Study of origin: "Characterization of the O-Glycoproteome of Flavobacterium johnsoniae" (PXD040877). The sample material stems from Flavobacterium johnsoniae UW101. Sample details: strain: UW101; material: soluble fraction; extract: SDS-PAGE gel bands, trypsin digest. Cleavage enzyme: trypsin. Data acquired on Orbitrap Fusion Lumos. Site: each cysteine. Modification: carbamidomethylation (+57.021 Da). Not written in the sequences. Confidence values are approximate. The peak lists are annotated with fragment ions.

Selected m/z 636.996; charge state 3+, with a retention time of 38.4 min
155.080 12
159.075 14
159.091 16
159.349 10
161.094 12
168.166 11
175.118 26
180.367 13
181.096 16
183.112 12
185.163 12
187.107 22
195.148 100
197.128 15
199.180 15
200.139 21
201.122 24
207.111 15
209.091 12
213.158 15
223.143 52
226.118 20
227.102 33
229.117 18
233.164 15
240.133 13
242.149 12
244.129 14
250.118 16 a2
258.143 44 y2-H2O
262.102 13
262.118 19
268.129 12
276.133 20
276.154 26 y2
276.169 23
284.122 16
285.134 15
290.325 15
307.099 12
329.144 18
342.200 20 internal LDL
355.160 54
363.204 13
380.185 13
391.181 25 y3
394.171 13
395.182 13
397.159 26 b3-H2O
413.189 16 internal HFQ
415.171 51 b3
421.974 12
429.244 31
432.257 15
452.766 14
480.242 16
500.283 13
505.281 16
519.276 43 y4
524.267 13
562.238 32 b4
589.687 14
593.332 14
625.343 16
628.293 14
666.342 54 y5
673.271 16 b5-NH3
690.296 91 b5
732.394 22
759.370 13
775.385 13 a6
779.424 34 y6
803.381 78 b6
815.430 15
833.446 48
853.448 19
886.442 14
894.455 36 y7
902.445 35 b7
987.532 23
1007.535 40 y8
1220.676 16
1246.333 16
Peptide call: NYHFQIVLDLFKDEK (confident, 99%)
Modified residues: none
Elemental formula: C90H133N21O25
Monoisotopic mass: 1907.9781 Da
Explained intensity: 37%
Cleavages seen: 11 of 14
Precursor neutral mass: 1907.966 Da
Order not shown by the fragments: N1-H3, E14-K15